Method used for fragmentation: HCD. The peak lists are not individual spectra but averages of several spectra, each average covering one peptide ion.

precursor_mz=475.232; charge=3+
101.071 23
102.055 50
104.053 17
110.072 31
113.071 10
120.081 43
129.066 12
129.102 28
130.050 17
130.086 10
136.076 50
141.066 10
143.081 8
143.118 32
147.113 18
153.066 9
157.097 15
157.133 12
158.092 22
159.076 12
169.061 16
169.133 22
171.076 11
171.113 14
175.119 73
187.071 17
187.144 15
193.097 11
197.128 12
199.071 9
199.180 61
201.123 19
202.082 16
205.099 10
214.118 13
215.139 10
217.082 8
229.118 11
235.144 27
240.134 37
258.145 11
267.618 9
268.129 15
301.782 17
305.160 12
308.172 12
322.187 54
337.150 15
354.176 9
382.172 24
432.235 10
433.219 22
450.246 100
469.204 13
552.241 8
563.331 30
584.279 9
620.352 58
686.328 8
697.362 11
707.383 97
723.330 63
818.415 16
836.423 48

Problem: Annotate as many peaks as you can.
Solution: [(175.119, "y1"), (322.187, "y2"), (450.246, "y3"), (563.331, "y4"), (620.352, "y5"), (707.383, "y6"), (836.423, "y7"), (187.071, "b2"), (158.092, "y1-17"), (305.160, "y2-17"), (432.235, "y3-18"), (433.219, "y3-17"), (818.415, "y7-18"), (169.061, "b2-18"), (268.129, "b3-18"), (382.172, "b4-18"), (469.204, "b5-18"), (102.055, "a1"), (159.076, "a2"), (258.145, "a3"), (129.102, "GV-28 internal"), (143.118, "GL-28 internal"), (157.097, "GV internal"), (171.113, "GL internal"), (199.071, "ES-18 internal"), (202.082, "NS internal"), (214.118, "VN internal"), (217.082, "ES internal"), (101.071, "Imm-Q"), (120.081, "Imm-F")]

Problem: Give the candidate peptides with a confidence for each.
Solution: EGVNSTESGLQFR (high)

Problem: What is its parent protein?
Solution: FKBP-type 22 kDa peptidyl-prolyl cis-trans isomerase (fklB, P0A9L3), residues 95 to 107.